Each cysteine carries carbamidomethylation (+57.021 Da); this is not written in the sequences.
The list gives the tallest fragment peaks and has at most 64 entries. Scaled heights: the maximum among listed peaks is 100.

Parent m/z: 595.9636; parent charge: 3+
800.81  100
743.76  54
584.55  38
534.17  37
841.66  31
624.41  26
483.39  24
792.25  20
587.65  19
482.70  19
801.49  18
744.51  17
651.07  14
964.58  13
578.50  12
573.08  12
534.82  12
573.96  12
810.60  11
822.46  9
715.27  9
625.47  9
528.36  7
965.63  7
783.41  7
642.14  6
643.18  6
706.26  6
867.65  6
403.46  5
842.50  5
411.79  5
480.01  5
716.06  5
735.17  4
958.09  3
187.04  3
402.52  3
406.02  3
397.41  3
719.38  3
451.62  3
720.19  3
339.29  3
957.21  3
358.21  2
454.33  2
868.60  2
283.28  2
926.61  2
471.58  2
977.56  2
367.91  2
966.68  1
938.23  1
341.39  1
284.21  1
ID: DANGQQHAPGWGLDALK[Label:13C(6)15N(2)]
P(correct): 99%
Alternative assignments: none
Formula: C71[13C]6H116N22[15N]2O25 | Explained intensity: 55% | Cleavages seen: 10 of 16 | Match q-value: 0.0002 | Precursor neutral mass: 1784.869 Da
Assignments:
339.29  y3
454.33  y4
624.41  y6
810.60  y7
406.02  y7^2
867.65  y8
964.58  y9
482.70  y9^2
651.07  y12^2
743.76  y14^2
800.81  y15^2
534.17  y15^3
187.04  b2
358.21  b4
822.46  b8
411.79  b8^2
283.28  b3-H2O
573.08  b11-H2O^2
715.27  y13^2 or b14-H2O^2
625.47  y6 M+1
868.60  y8 M+1
965.63  y9 M+1

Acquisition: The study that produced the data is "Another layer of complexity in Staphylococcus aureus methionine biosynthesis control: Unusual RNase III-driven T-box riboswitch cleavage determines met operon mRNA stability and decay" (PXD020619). Biological source: Staphylococcus aureus subsp. aureus str. Newman. Experimental condition: strain: Newman; material: cells; medium: chemically defined medium without methionine; treatment: methionine addition after methionine deprivation; dose: 10 mM methionine. The protease used was trypsin. Fragment masses are of low resolution, good to about 0.5 m/z.